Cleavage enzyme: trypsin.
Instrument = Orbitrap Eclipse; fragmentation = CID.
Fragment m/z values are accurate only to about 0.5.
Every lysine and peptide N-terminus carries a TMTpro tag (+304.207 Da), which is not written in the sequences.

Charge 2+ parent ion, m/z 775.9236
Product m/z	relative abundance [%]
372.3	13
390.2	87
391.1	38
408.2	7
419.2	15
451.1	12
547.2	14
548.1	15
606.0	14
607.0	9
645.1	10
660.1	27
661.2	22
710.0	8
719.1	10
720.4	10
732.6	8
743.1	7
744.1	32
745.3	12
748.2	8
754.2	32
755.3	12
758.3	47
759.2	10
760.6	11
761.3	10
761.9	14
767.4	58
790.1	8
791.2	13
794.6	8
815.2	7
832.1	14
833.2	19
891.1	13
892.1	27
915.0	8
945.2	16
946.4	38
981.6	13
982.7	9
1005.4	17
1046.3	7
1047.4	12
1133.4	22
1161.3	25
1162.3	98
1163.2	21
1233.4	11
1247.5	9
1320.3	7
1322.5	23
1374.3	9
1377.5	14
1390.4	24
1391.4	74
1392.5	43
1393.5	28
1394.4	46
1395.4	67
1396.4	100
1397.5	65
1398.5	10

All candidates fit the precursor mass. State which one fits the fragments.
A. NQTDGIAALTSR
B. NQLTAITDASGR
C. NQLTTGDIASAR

B, namely NQLTAITDASGR. How many b and y ions does each candidate match? 2 for A, 13 for B and 6 for C.

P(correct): 0.99
Assigned peaks:
- 390.2: y4
- 419.2: b1
- 547.2: b2
- 606.0: y6
- 660.1: b3
- 719.1: y7
- 743.1: b4-18
- 744.1: b4-17
- 745.3: b4-17 M+1
- 761.3: b4
- 790.1: y8
- 815.2: b5-17
- 832.1: b5
- 891.1: y9
- 945.2: b6
- 1046.3: b7
- 1161.3: b8